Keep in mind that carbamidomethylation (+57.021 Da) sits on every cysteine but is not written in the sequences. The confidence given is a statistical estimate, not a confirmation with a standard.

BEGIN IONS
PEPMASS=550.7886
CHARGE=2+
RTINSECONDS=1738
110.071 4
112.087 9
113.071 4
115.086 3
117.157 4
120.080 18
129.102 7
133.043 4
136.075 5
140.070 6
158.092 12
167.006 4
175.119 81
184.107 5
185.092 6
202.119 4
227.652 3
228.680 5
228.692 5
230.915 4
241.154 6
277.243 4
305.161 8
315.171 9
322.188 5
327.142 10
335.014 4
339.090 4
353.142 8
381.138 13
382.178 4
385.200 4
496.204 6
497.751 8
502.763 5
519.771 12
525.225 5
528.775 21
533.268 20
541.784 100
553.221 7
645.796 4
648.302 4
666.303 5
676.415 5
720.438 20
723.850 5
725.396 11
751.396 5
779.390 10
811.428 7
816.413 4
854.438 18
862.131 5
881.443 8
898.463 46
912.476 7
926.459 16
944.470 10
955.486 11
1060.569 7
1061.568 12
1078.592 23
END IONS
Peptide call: QTEATLLFR with a sodium ion in place of a proton (+21.982 Da); the site is not settled (90%)
Neutral mass: 1099.563 Da
Peak annotations: 175.119 -> y1, 322.188 -> y2, 720.438 -> y6, 381.138 -> b3, 553.221 -> b5, 666.303 -> b6, 779.390 -> b7, 926.459 -> b8, 158.092 -> y1-NH3, 305.161 -> y2-NH3, 854.438 -> y7-NH3, 955.486 -> y8-NH3, 648.302 -> b6-H2O, 202.119 -> a2, 353.142 -> a3, 525.225 -> a5, 751.396 -> a7, 898.463 -> a8, 541.784 -> parent-H2O++, 112.087 -> Imm-R-NH3, 120.080 -> Imm-F

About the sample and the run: The sample was digested using trypsin. Acquisition instrument: Q Exactive.